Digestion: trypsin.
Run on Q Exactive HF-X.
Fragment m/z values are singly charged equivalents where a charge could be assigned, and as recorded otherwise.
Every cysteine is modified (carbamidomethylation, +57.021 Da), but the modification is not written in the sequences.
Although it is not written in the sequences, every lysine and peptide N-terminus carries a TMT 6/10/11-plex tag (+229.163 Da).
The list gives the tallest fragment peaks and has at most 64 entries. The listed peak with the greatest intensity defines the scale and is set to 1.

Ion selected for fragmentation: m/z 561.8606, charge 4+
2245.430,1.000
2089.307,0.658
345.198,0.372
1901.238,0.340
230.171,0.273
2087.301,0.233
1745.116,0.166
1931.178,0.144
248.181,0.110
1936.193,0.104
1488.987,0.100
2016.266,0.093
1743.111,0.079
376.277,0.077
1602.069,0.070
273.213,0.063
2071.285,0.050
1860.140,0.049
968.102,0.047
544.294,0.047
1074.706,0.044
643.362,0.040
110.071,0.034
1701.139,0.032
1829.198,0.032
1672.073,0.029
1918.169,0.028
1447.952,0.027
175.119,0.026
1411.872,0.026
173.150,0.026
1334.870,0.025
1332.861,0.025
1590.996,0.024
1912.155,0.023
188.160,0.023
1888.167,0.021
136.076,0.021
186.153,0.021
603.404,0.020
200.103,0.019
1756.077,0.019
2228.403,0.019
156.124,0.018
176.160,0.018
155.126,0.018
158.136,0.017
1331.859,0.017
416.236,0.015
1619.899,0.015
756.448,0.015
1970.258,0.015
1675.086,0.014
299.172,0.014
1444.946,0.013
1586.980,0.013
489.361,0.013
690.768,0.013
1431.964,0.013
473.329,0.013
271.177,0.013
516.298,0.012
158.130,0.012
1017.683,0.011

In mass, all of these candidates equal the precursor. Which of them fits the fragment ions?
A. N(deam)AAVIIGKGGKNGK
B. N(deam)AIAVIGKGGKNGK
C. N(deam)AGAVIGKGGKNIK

The answer is C. Compare the matched b and y ions: 4 for A, 4 for B and 16 for C.

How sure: 99%
Labelled peaks: 230.17 = intact tag; 345.20 = b1; 376.28 = y1; 416.24 = b2; 489.36 = y2; 516.30 = a4; 544.29 = b4; 603.40 = y3; 643.36 = b5; 756.45 = b6; 1017.68 = y5; 1074.71 = y6; 1431.96 = y7; 1488.99 = y8; 1602.07 = y9; 1701.14 = y10; 1756.08 = b12; 1829.20 = y12